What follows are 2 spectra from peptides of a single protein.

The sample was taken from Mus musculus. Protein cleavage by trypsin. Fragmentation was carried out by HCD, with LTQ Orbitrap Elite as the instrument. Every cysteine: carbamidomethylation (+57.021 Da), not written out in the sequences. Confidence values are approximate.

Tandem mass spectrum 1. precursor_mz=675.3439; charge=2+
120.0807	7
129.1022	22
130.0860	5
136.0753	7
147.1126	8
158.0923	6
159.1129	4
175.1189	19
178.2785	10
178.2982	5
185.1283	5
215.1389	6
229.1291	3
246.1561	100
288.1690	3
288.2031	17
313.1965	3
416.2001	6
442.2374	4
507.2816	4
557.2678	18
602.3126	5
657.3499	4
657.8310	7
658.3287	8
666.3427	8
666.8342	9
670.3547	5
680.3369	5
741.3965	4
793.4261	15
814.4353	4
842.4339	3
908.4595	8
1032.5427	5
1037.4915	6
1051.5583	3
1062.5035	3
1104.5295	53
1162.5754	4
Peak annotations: 120.0807: F immonium, 129.1022: a2, 158.0923: y1-NH3, 175.1189: y1, 185.1283: IA internal, 229.1291: y2-NH3, 246.1561: y2, 313.1965: b3, 442.2374: b4, 557.2678: b5, 666.3427: precursor-H2O++, 666.8342: precursor-NH3++, 670.3547: b6, 680.3369: y6, 741.3965: b7, 793.4261: y7, 842.4339: b8, 908.4595: y8, 1037.4915: y9, 1104.5295: b10
Ranked matches:
  GVREDIATFDAR [almost certain]

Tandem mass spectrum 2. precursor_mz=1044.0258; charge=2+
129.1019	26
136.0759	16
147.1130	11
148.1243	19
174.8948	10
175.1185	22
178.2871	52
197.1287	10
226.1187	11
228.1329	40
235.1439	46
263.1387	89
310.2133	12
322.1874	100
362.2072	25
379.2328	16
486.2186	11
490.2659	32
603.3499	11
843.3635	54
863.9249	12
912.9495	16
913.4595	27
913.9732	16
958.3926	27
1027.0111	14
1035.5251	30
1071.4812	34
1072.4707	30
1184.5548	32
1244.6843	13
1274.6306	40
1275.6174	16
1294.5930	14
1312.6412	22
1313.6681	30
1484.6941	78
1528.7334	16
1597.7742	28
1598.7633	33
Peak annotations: 136.0759: Y immonium, 175.1185: y1, 228.1329: VQ internal, 235.1439: a2, 263.1387: b2, 322.1874: y2, 362.2072: b3, 490.2659: b4, 603.3499: b5, 843.3635: y6, 912.9495: y15++, 958.3926: y7, 1071.4812: y8, 1184.5548: y9, 1244.6843: b11, 1312.6412: y10, 1484.6941: y12, 1597.7742: y13
Ranked matches:
  YVVQIGDKIIDYNEDFR [almost certain]

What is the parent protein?
Cytoplasmic dynein 2 heavy chain 1 (Dync2h1, Q45VK7).